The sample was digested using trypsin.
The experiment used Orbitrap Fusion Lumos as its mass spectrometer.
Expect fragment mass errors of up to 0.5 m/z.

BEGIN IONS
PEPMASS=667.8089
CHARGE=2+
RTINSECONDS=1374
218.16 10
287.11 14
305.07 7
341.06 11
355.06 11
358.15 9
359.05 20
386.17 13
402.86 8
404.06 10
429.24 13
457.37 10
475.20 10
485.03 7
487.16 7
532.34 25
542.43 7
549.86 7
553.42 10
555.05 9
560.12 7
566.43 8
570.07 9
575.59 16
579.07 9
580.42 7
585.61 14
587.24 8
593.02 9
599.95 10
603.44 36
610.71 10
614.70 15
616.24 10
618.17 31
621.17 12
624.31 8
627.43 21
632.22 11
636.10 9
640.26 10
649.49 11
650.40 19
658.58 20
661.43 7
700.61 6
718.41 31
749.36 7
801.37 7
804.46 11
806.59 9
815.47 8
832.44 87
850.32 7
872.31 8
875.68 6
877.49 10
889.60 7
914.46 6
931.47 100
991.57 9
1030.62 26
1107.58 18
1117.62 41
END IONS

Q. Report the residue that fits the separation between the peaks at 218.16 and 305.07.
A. Observed difference: 86.91. Matching residue: serine (S). Residue mass: 87.03.

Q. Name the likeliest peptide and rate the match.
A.
- GC[+57.0215]SVVNDAGGATAR - firm, 99%

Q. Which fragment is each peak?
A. {"218.16": "b2", "287.11": "b3-H2O", "305.07": "b3", "386.17": "b4-H2O", "457.37": "y5-H2O or y10-H2O^2", "475.20": "y5 or a5", "532.34": "y6", "603.44": "y7", "718.41": "y8", "815.47": "y9-NH3", "832.44": "y9", "914.46": "y10-NH3", "931.47": "y10", "1030.62": "y11", "1117.62": "y12"}

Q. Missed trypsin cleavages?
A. No missed sites.

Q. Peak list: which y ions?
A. y6, y7, y8, y9, y10, y11 and y12.

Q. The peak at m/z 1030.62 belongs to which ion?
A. m/z 1030.62 is assigned as y11, that is, the last 11 residues (VVNDAGGATAR), charge 1+.

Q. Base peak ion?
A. m/z 931.47 is labelled y10, which refers to the last 10 residues (VNDAGGATAR), charge 1+.